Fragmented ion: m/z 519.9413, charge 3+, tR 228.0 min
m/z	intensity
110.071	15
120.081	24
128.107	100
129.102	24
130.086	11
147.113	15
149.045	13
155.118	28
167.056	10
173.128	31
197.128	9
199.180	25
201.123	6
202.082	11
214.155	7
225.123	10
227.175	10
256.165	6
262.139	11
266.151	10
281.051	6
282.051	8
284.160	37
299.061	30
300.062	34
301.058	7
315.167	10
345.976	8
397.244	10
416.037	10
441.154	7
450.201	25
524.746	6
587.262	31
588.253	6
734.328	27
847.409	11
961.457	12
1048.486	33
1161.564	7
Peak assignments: immonium H 110.07, immonium F 120.08, a1 128.11, y1-18 129.10, y1-17 130.09, y1 147.11, int LS-28 173.13, int LL-28 199.18, int LS 201.12, int SN 202.08, int LL 227.18, a2 256.17, y2 262.14, b2-18 266.15, b2 284.16, int LSN 315.17, b3 397.24, int HGMD 441.15, y4 450.20, y9^2 524.75, y5 587.26, y6 734.33, y7 847.41, y8 961.46, y9 1048.49, y10 1161.56
Best match: [Acetyl]-LQLLSNLFHGMDK
Estimated confidence: confident, 99%
Explained intensity: 73%
Protein match: Eukaryotic translation initiation factor 3 subunit M (EIF3M, Q7L2H7)
Position in protein: 103-115
Protein's organism: Homo sapiens
Observed mass: 1556.802 Da

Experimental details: The specimen is from Homo sapiens. The digestion used trypsin. Fragmentation technique: HCD.